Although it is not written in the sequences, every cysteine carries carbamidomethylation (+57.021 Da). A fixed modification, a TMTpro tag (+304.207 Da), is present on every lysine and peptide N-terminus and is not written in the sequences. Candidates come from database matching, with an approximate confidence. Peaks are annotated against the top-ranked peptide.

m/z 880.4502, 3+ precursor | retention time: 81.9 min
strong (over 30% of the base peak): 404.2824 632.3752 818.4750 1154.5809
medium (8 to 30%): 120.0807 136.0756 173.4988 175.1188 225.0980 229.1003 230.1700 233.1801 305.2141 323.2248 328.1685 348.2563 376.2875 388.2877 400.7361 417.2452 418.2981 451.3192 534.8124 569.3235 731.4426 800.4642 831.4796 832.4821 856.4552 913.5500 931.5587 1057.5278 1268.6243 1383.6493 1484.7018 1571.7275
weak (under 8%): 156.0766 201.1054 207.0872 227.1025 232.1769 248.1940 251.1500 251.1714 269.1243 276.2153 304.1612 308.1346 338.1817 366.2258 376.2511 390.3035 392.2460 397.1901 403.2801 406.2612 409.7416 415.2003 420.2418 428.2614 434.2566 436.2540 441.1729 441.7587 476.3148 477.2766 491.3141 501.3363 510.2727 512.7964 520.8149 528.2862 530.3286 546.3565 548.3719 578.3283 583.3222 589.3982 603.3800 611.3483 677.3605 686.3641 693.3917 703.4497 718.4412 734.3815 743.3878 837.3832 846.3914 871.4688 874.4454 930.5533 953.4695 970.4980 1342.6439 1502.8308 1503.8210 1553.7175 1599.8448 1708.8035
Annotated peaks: y1 +R = 175.1188, y2 +E = 304.1612, y3 +L = 417.2452, y4 +I = 530.3286, y5 +Y = 693.3917, y6 +Y = 856.4552, y7 +N = 970.4980, y8 +S = 1057.5278, y9 +P = 1154.5809, y10 +N = 1268.6243, y11 +D = 1383.6493, y12 +T = 1484.7018, y13 +S = 1571.7275, y14 +H = 1708.8035, b1 +V = 404.2824, b2 +P = 501.3363, b3 +M = 632.3752, b4 +V = 731.4426, b5 +S = 818.4750, b6 +L = 931.5587, b7++ +H = 534.8124, b8++ +S = 578.3283, b10++ +TD = 686.3641, b11++ +N = 743.3878, y7-NH3 = 953.4695, y13-H2O = 1553.7175, y14-NH3++ = 846.3914, b5-H2O = 800.4642, b6-H2O = 913.5500, b8-H2O++ = 569.3235, b10-H2O++ = 677.3605, b11-H2O++ = 734.3815, a1 = 376.2875, a4 = 703.4497, precursor-H2O+++ = 874.4454, int PM-CO = 201.1054, int HS-H2O = 207.0872, int HS = 225.0980, int PM = 229.1003, int LH = 251.1500, int PMV = 328.1685, int SLH = 338.1817, int PMVS = 415.2003, int NYY = 441.1729, int PMVSL = 528.2862, imm. Y = 136.0756, tag ion = 305.2141
ID: VPMVSLHSTDNPSNYYILER
Reliability: near certain
Modified residues: only the fixed ones; Formula: C111[13C]7H184N28[15N]2O36S; Monoisotopic mass: 2638.3386 Da; Share of listed intensity explained: 65%; Cleavages seen: 19 of 19; From protein: Inactive dipeptidyl peptidase 10 (Dpp10, Q6Q629); Location: 498-517; Taxon: Rattus norvegicus; Neutral mass: 2638.329 Da; Order not shown by the fragments: none

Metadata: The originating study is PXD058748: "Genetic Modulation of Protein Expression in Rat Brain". Origin (species): Rattus norvegicus. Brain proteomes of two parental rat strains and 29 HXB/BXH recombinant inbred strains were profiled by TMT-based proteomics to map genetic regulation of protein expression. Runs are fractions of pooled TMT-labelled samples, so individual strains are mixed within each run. Conditions of this sample: material: whole brain. For digestion, trypsin was used. Precursors were fragmented using HCD; instrument: Orbitrap Fusion.